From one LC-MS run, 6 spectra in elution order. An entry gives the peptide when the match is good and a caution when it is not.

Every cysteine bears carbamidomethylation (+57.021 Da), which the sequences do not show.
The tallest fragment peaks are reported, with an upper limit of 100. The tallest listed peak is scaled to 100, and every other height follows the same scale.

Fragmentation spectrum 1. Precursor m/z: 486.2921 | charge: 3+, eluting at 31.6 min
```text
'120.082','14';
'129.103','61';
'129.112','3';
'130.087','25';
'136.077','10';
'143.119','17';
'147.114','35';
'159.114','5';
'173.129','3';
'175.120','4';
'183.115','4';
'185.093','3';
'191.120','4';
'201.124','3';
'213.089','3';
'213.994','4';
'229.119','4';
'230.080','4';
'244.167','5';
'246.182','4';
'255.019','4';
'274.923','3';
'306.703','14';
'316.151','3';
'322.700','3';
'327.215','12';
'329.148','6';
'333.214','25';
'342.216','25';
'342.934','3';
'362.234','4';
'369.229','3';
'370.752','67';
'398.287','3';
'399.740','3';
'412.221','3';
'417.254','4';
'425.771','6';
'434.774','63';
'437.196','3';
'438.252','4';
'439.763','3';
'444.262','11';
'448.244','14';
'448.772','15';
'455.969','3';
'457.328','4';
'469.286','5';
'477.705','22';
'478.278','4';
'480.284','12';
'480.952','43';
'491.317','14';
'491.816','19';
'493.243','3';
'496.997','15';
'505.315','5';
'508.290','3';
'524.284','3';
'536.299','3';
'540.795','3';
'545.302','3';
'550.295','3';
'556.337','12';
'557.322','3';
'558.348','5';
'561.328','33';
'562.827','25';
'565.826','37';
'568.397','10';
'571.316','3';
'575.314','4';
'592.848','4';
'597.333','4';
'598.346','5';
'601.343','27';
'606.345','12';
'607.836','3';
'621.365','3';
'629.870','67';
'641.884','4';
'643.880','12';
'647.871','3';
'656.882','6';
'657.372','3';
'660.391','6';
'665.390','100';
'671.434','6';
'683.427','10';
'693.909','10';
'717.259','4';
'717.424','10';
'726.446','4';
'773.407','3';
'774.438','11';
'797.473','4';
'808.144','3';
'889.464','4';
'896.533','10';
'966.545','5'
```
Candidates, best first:
1. [+42.0106]-KRIKDGGVIDSVK: secure, 98%
Assigned peaks: 129.10: y1-H2O | 565.83: y11++ | 147.11: y1 | 561.33: y5 | 130.09: y1-NH3 | 342.22: b5++ | 333.21: y3 | 562.83: b10++ | 143.12: a1 | 448.77: b8++ | 448.24: y4 | 327.22: b2 | 606.35: b11++ | 480.28: prec-H2O+++ | 643.88: y12++ | 774.44: y8 | 896.53: b8 | 683.43: b5 | 568.40: b4 | 717.42: y7 | 660.39: y6 | 329.15: DGGV internal | 505.32: b9++ | 797.47: b7 | 597.33: b11-H2O++ | 246.18: y2 | 889.46: y9 | 230.08: DGG internal | 316.15: IDS internal | 439.76: b8-H2O++ | 557.32: y11-NH3++ | 398.29: RIK internal

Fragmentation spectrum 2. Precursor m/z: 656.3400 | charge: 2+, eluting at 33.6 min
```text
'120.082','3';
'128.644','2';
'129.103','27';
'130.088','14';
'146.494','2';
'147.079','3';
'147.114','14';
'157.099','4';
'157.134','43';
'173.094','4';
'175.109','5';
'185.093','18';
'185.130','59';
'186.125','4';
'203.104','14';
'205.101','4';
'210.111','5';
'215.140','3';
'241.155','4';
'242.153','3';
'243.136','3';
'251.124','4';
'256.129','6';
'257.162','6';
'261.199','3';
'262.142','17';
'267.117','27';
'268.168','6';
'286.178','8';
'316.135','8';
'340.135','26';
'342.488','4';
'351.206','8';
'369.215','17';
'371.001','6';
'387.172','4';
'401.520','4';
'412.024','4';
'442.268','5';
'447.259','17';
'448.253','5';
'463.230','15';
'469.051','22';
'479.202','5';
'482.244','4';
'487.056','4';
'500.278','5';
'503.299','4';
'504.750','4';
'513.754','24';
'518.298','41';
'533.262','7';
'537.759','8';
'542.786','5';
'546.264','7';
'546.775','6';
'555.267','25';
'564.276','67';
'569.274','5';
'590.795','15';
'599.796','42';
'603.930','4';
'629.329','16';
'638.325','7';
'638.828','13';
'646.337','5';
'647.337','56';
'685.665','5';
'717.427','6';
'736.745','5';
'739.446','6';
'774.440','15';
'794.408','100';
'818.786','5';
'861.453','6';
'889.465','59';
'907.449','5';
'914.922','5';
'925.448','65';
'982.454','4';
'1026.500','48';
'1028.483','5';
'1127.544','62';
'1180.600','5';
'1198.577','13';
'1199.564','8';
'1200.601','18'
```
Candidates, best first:
1. LATTMFEAGKDK: secure, 99%
Assigned peaks: 794.41: y7 | 564.28: y10++ | 925.45: y8 | 1127.54: y10 | 185.13: b2 | 647.34: y6 | 1026.50: y9 | 157.13: a2 | 599.80: y11++ | 518.30: y5 | 129.10: y1-H2O | 555.27: y10-H2O++ | 513.75: y9++ | 185.09: TT-H2O internal | 262.14: y2 | 447.26: y4 | 369.22: b4-H2O | 629.33: y6-H2O | 590.80: y11-H2O++ | 463.23: y8++ | 147.11: y1 | 130.09: y1-NH3 | 203.10: TT internal | 1198.58: y11 | 286.18: b3 | 257.16: AGK internal | 268.17: b3-H2O | 175.11: TT-CO internal | 907.45: y8-H2O | 479.20: MFEA internal | 504.75: y9-H2O++ | 186.13: GK internal | 173.09: AT internal | 120.08: Imm-F

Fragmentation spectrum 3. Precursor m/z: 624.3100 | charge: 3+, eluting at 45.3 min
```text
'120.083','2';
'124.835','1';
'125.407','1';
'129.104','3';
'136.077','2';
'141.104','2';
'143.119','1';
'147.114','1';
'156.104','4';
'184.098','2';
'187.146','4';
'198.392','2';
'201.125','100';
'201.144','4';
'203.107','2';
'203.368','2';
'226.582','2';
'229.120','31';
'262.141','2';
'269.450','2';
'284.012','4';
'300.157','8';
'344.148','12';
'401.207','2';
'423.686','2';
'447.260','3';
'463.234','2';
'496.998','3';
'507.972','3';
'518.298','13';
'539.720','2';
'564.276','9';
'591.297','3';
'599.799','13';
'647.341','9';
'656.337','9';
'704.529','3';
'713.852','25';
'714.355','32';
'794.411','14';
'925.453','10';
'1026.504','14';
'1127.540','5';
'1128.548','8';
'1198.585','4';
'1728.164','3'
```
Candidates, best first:
1. VN[+0.9840]ETDIATTFHHFLPK: uncertain, 45%
2. DHRWESGSLLEREEK: outside chance, 5%
3. something unlisted: uncertain, 50%
Assigned peaks for the first candidate: 344.15: b3 | 591.30: y10-NH3++ | 129.10: y1-H2O | 120.08: Imm-F | 147.11: y1

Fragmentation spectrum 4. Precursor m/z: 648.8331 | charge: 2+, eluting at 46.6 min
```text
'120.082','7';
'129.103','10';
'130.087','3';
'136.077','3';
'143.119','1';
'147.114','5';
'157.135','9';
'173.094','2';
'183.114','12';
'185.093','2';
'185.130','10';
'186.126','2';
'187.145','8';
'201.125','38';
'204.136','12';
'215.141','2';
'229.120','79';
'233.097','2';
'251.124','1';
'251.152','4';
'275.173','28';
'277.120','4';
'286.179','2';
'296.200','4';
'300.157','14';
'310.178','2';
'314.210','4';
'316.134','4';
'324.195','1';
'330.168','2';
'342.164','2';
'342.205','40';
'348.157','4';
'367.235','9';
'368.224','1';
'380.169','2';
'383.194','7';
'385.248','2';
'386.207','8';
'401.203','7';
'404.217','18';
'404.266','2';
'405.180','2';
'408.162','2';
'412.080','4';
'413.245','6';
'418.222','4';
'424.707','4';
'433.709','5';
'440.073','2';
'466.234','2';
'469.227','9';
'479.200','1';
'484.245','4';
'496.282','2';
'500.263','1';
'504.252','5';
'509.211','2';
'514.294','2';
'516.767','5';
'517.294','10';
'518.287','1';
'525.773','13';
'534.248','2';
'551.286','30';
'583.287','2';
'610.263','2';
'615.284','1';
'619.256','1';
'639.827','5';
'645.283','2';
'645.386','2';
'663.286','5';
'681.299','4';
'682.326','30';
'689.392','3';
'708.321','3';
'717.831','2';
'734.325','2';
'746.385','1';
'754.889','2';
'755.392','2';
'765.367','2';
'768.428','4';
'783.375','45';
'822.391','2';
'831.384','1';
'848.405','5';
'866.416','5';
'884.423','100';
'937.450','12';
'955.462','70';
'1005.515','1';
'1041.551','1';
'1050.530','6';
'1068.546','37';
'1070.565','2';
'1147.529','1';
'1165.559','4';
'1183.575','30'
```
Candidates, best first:
1. IDLATTMFEAGK: secure, 99%
Assigned peaks: 884.42: y8 | 229.12: b2 | 955.46: y9 | 783.38: y7 | 342.21: b3 | 201.13: a2 | 1068.55: y10 | 1183.58: y11 | 551.29: y5 | 682.33: y6 | 275.17: y3 | 404.22: y4 | 300.16: DLA internal | 525.77: y10-H2O++ | 937.45: y9-H2O | 204.14: y2 | 185.13: LA internal | 129.10: y1-H2O | 157.14: LA-CO internal | 469.23: y9-H2O++ | 386.21: y4-H2O | 401.20: DLAT internal | 120.08: Imm-F | 413.25: b4 | 1050.53: y10-H2O | 866.42: y8-H2O | 639.83: prec-H2O++ | 433.71: y8-H2O++ | 147.11: y1 | 1165.56: y11-H2O | 314.21: a3 | 277.12: FE internal | 348.16: FEA internal | 130.09: y1-NH3 | 233.10: TM internal | 765.37: y7-H2O | 583.29: y11-H2O++ | 286.18: LAT internal | 405.18: ATTM internal | 186.13: y2-H2O | 514.29: b5 | 385.25: a4 | 380.17: TMF internal | 496.28: b5-H2O | 408.16: MFE internal | 509.21: TMFE internal | 173.09: AT internal | 479.20: MFEA internal | 746.39: b7 | 324.20: b3-H2O

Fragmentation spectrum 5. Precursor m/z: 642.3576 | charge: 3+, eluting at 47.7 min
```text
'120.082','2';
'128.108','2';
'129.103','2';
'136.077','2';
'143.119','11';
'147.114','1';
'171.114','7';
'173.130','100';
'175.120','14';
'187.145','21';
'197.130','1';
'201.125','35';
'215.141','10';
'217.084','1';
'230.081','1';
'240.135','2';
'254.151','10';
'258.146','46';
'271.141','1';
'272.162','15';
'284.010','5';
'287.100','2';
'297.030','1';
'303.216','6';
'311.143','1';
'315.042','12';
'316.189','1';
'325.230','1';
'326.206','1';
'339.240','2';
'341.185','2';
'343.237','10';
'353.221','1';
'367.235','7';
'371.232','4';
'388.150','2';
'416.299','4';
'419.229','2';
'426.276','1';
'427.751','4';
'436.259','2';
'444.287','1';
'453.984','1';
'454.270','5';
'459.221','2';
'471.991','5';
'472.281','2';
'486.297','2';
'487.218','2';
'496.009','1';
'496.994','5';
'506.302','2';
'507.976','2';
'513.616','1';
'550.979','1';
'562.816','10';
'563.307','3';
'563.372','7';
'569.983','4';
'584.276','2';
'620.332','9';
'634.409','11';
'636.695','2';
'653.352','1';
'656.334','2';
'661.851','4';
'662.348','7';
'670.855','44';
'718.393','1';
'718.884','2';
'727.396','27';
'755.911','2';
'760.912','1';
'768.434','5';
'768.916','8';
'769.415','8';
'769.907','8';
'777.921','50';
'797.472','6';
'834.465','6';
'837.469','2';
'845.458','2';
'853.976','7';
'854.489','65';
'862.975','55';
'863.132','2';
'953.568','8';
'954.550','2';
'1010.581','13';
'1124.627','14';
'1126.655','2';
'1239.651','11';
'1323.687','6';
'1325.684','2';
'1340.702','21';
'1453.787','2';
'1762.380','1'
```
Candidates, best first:
1. SLGLTITDNGVGYAFIKR: secure, 99%
Assigned peaks: 173.13: a2 | 854.49: y7 | 862.98: y16++ | 777.92: y14++ | 258.15: b3 | 670.86: y12++ | 201.13: b2 | 727.40: y13++ | 1340.70: y12 | 187.15: LT-CO internal | 272.16: GLT internal | 1124.63: y10 | 175.12: y1 | 1010.58: y9 | 634.41: y5 | 143.12: LG-CO internal | 1239.65: y11 | 215.14: LT internal | 562.82: y10++ | 254.15: GLT-H2O internal | 343.24: a4 | 620.33: y11++ | 769.42: y14-NH3++ | 953.57: y8 | 768.92: y14-H2O++ | 662.35: y12-NH3++ | 563.37: y4 | 853.98: y16-H2O++ | 171.11: LG internal | 834.47: y15++ | 797.47: y6 | 303.22: y2 | 1323.69: y12-NH3 | 454.27: b5-H2O | 427.75: y7++ | 661.85: y12-H2O++ | 416.30: y3 | 371.23: b4 | 136.08: Imm-Y | 472.28: b5 | 718.88: y13-NH3++ | 1453.79: y13 | 120.08: Imm-F | 837.47: y7-NH3 | 287.10: DNG internal | 388.15: TDNG internal | 240.14: b3-H2O | 271.14: NGV internal | 353.22: b4-H2O | 316.19: TIT internal | 444.29: a5 | 217.08: TD internal | 718.39: y13-H2O++ | 197.13: LT-H2O internal

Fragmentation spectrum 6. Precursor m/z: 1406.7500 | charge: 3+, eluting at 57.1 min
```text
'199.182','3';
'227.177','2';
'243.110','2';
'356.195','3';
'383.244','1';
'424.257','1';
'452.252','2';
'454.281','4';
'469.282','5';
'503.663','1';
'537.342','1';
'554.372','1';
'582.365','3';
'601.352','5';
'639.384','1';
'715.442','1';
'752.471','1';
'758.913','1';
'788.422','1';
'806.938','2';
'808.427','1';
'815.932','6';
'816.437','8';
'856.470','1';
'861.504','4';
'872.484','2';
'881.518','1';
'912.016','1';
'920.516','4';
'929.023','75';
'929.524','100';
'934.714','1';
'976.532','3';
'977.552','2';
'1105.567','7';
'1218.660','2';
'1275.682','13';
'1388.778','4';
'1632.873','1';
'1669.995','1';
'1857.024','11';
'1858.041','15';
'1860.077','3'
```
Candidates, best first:
1. ISPSEILYCTLNTPKIDMERLLGGQLGLEDFIFAHVK: probable, 90%
Assigned peaks: 929.52: y17++ isotope | 929.02: y17++ | 1858.04: y17 isotope | 1275.68: y11 | 1857.02: y17 | 816.44: y15++ isotope | 1105.57: y9 | 815.93: y15++ | 601.35: y5 | 1388.78: y12 | 861.50: y7 | 454.28: y4 | 920.52: y17-NH3++ | 356.20: LGGQ internal | 199.18: IL-CO internal | 976.53: y8 | 1218.66: y10 | 872.48: y16++ | 243.11: GGQ internal | 806.94: y15-H2O++ | 227.18: IL internal | 383.24: y3 | 758.91: y13++

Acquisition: The sample comes from Homo sapiens. These are HCD spectra.